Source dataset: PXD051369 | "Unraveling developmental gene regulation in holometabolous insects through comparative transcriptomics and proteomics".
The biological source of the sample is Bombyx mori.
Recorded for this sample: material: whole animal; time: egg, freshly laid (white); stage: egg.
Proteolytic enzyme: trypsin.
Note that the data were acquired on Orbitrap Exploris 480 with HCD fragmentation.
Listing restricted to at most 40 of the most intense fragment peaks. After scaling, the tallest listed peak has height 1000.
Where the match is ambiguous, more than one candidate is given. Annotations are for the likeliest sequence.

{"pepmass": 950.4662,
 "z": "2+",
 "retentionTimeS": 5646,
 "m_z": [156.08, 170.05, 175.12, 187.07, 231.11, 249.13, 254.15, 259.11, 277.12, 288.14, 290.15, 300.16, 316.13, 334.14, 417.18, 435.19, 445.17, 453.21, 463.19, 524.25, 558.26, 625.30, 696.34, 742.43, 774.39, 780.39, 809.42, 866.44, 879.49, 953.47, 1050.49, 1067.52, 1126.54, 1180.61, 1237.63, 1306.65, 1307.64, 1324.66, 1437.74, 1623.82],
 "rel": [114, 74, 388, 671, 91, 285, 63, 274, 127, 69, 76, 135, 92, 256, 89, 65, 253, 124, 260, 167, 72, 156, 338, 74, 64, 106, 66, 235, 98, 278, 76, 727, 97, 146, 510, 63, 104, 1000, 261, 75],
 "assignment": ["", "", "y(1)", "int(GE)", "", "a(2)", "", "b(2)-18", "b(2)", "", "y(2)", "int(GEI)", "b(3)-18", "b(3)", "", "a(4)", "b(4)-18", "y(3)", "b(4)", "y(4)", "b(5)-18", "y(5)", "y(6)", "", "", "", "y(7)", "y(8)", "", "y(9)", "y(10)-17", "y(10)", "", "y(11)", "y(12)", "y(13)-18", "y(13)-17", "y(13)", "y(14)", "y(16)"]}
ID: EFGEISGINSGIATAYDR
Match confidence: near certain
Formula: C82H126N22O30 | Monoisotopic mass: 1898.9010 Da | Precursor mass error: +8.9 ppm | Intensity explained: 89% | Protein: Ommochrome-binding protein-like (A0A8R2QZG2) | Organism: Bombyx mori